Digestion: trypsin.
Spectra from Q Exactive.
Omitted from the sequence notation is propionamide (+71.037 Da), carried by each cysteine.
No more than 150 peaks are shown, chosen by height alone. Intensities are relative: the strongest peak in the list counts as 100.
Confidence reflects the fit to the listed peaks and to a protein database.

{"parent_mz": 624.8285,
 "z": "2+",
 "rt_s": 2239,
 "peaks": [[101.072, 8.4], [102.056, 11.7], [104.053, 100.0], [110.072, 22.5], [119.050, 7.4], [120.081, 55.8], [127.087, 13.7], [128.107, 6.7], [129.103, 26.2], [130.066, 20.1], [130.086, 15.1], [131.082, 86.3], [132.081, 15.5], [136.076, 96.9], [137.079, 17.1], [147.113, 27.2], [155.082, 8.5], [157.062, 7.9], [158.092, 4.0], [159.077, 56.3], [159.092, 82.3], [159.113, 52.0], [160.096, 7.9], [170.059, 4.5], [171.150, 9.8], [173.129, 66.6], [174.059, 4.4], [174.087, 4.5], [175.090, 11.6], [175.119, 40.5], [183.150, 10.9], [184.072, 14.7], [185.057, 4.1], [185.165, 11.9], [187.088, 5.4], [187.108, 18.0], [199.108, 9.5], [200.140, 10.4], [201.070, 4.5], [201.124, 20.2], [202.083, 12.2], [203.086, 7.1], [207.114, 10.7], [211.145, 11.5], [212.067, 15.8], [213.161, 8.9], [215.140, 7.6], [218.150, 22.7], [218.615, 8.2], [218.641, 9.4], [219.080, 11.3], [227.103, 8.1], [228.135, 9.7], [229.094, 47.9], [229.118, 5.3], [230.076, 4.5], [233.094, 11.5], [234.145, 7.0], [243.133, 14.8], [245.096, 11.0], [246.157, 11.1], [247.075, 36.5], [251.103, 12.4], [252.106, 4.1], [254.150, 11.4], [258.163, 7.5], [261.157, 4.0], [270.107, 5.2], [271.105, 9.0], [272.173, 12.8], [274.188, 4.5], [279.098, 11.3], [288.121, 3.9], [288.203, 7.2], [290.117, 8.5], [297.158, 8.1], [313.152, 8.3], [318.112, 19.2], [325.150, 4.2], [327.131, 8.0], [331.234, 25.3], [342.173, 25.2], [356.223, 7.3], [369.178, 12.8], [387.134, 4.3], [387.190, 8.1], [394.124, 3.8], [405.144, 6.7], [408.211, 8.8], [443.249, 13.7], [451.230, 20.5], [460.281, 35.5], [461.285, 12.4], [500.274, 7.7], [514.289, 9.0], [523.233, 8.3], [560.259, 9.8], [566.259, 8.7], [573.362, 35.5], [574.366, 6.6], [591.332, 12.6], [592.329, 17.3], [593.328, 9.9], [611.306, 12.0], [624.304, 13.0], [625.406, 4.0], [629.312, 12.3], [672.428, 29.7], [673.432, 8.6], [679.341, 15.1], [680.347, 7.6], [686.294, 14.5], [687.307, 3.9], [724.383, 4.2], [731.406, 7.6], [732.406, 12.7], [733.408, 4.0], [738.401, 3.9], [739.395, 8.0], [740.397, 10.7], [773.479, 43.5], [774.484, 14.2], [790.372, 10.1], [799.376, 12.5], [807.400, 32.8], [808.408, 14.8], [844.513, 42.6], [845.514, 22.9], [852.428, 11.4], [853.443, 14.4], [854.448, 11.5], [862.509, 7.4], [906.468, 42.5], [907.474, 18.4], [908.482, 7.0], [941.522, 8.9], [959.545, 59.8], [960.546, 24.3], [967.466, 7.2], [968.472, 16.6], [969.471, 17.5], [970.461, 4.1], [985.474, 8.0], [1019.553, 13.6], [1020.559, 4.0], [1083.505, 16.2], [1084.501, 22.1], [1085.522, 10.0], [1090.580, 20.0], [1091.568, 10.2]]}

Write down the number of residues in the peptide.
A total of 12 residues.

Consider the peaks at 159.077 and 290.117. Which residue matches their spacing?
Between the peaks lies a gap of 131.040, matching methionine (M), for which the residue mass is 131.040.

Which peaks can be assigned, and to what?
102.056 Imm-E, 104.053 Imm-M, 129.103 y1-H2O, 130.086 y1-NH3, 131.082 a2, 147.113 y1, 159.077 b2, 200.140 y2-H2O, 201.124 y2-NH3, 218.150 y2, 270.107 internal DAT-H2O, 288.121 internal DAT, 290.117 b3, 318.112 internal AMD, 331.234 y3, 387.134 b4-H2O, 387.190 internal DATV, 405.144 b4, 443.249 y4-NH3, 460.281 y4, 461.285 y4 13C, 573.362 y5, 574.366 y5 13C, 672.428 y6, 673.432 y6 13C, 773.479 y7, 774.484 y7 13C, 844.513 y8, 845.514 y8 13C, 959.545 y9, 960.546 y9 13C, 1090.580 y10

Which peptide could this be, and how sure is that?
SAMDATVLEIAK
Certainty: 0.99
Not ruled out: n/a
Probably mixed in: YDDNFMSVVR (2+), giving 175.119 y1, 274.188 y2, 279.098 b2, 394.124 b3, 591.332 y5, 738.401 y6, 967.466 y8